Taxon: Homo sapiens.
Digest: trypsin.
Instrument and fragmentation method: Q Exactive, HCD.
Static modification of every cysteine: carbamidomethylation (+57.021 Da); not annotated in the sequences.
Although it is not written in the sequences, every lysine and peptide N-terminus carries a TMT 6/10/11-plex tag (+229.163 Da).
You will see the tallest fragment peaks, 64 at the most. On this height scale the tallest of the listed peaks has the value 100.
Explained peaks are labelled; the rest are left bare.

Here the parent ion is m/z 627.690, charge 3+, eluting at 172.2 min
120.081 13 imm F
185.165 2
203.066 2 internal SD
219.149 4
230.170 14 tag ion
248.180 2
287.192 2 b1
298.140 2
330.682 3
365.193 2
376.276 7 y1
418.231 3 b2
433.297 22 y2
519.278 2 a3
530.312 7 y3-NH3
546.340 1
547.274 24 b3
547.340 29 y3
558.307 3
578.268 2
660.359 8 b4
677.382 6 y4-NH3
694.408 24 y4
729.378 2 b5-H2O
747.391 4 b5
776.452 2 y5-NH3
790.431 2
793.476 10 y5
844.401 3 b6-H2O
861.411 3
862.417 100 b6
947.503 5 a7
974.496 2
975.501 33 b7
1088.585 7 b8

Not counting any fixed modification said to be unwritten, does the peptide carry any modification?
None to report.

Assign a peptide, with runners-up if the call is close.
GMELSDLIVFNGK 99%